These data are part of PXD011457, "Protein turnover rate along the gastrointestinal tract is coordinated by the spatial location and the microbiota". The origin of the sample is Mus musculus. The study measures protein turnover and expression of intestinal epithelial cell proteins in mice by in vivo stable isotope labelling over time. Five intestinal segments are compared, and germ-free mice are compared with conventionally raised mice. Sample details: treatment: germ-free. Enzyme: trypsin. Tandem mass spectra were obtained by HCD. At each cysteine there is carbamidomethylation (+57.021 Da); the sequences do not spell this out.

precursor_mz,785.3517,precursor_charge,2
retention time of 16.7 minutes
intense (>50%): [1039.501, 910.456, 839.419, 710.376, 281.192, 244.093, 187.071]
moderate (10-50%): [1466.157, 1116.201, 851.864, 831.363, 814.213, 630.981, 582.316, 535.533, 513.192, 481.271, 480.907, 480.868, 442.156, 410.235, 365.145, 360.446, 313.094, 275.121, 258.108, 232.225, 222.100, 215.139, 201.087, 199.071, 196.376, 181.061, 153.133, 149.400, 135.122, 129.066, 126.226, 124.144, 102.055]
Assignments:
a1	102.055
int GA	129.066
y1-H2O	135.122
y1	153.133
int GE	187.071
b2-H2O	199.071
int AE	201.087
int GEG	244.093
int EGA	258.108
y3	281.192
y4	410.235
b5-H2O	442.156
y5	481.271
b6-H2O	513.192
y6	582.316
y8	710.376
y9	839.419
y10	910.456
y11	1039.501
Top candidate: ESGEGAEAEGATAEGAK[Label:13C(6)] [near certain]
Mods: a heavy SILAC label on K17
Monoisotopic mass: 1568.6898 Da
Error: -0.6 ppm
Bonds covered: 9 of 16
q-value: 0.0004
From protein: Myristoylated alanine-rich C-kinase substrate (Marcks, P26645)
Location: 170-186
Organism: Mus musculus
Order taken from the database: E1-A6, G10-A11, G15-A16